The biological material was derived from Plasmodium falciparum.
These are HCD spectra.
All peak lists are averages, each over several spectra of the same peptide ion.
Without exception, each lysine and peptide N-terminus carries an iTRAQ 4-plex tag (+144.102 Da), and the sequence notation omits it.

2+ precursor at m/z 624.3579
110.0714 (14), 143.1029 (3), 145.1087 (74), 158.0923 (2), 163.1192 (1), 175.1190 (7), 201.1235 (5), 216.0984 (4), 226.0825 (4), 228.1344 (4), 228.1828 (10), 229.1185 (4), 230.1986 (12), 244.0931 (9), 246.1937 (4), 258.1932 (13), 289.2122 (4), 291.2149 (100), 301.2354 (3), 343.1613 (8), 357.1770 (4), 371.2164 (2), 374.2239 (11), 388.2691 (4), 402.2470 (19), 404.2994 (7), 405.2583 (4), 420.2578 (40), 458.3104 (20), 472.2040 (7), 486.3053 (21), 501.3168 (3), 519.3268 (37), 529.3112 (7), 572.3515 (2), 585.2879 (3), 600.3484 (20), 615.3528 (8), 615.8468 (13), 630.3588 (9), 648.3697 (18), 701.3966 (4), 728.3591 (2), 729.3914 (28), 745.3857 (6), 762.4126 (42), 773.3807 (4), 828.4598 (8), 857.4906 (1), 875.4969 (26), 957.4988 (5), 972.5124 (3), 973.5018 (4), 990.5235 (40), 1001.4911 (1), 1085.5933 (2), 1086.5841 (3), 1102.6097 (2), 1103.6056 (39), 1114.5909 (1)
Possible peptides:
1) IDINEVEK 99%
Modified residues: only the fixed ones | Theoretical neutral mass: 1246.7013 Da | Backbone bonds with an ion: 7 of 7
Fragment assignments:
110.0714 14 unknown
143.1029 3 unknown
145.1087 74 whole tag
158.0923 2 unknown
163.1192 1 unknown
175.1190 7 unknown
201.1235 5 internal-DI-CO
216.0984 4 internal-NE-CO
226.0825 4 internal-NE-H2O
228.1344 4 internal-IN
228.1828 10 unknown
229.1185 4 internal-DI
230.1986 12 a1
244.0931 9 internal-NE
246.1937 4 unknown
258.1932 13 b1
289.2122 4 unknown
291.2149 100 y1
301.2354 3 unknown
343.1613 8 internal-DIN
357.1770 4 internal-INE
371.2164 2 unknown
374.2239 11 unknown
388.2691 4 unknown
402.2470 19 y2-H2O
404.2994 7 unknown
405.2583 4 unknown
420.2578 40 y2
458.3104 20 a3
472.2040 7 internal-DINE
486.3053 21 b3
501.3168 3 y3-H2O
519.3268 37 y3
529.3112 7 unknown
572.3515 2 a4
585.2879 3 unknown
600.3484 20 b4
615.3528 8 precursor-H2O 2+
615.8468 13 precursor-NH3 2+
630.3588 9 y4-H2O
648.3697 18 y4
701.3966 4 a5
728.3591 2 unknown
729.3914 28 b5
745.3857 6 y5-NH3
762.4126 42 y5
773.3807 4 unknown
828.4598 8 b6
857.4906 1 y6-H2O
875.4969 26 y6
957.4988 5 b7
972.5124 3 y7-H2O
973.5018 4 y7-NH3
990.5235 40 y7
1001.4911 1 unknown
1085.5933 2 unknown
1086.5841 3 unknown
1102.6097 2 unknown
1103.6056 39 unknown
1114.5909 1 unknown